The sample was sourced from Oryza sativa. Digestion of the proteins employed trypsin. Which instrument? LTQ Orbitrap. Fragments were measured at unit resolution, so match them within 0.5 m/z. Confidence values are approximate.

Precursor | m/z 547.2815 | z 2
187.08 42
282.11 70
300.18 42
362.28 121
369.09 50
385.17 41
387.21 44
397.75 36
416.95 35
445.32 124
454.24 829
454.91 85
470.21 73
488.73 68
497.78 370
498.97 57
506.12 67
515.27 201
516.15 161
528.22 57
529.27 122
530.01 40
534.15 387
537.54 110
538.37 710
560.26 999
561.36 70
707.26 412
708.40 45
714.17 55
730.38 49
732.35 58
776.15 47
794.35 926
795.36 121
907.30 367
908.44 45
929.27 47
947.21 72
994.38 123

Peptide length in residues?
10 amino acid residues.

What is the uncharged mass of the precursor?
Multiplying (m/z − 1.00728) by 2 gives a neutral mass of 1092.548 Da.

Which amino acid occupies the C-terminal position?
Lysine, i.e. K.

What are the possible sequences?
VSLSM(+15.99)PTSQK
Match confidence: 0.99
Not ruled out: none

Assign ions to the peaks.
mz,ion
187.08,b2
282.11,b3-H2O
300.18,b3
362.28,y3
369.09,b4-H2O
387.21,b4
397.75,y7²⁺
445.32,y8-H2O²⁺
454.24,y8²⁺
488.73,y9-H2O²⁺
497.78,y9²⁺
506.12,a5
534.15,b5
538.37,parent-H2O²⁺
560.26,y5
561.36,y5 M+1
707.26,y6
708.40,y6 M+1
732.35,b7
794.35,y7
795.36,y7 M+1
907.30,y8
908.44,y8 M+1
929.27,b9-H2O
994.38,y9